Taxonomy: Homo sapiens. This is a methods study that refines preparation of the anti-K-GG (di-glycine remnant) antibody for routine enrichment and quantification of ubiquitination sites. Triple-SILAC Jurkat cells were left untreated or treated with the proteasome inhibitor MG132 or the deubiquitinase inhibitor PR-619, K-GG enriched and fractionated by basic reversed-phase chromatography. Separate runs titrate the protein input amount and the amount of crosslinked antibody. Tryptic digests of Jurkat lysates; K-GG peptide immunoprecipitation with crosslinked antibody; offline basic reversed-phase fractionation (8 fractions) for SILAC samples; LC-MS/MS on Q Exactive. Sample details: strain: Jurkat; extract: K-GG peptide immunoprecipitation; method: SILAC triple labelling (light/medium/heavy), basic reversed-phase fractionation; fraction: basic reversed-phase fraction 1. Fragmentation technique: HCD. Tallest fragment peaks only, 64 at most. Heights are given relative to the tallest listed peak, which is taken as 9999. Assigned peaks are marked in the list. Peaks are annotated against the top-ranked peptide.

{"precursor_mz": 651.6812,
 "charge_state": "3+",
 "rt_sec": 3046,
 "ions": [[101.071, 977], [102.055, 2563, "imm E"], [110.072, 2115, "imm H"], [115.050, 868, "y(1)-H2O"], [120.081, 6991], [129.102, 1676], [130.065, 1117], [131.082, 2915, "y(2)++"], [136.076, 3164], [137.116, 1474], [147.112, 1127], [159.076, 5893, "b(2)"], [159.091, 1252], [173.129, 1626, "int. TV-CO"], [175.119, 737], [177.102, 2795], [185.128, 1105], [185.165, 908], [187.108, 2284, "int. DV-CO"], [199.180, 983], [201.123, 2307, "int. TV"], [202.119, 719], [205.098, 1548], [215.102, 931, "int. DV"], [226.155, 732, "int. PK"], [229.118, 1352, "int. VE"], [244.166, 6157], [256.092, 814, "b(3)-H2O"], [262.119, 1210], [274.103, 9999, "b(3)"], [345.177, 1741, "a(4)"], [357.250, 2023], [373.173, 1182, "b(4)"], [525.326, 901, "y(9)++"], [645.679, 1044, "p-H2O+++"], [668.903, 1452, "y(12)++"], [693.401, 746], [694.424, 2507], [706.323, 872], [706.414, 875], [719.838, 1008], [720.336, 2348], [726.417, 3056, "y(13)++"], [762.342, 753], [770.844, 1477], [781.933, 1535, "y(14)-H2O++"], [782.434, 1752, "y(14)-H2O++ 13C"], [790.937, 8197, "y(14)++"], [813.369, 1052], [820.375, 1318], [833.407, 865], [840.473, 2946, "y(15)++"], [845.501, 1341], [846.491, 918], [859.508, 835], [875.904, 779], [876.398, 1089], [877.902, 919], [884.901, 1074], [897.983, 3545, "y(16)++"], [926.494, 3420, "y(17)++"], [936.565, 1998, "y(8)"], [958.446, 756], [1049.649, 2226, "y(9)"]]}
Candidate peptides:
* TGDVEDSTVLKSLHLPKN (very high, 99%)
Chemical formula: C84H141N23O30; Theoretical neutral mass: 1952.0215 Da; Error: +0.2 ppm; Explained intensity: 55%; Backbone bonds with an ion: 9 of 17; Protein: FAS-associated factor 1 (FAF1, Q9UNN5); Position in protein: 147-164; Order taken from the database: S7-V9, K11-P16, K17-N18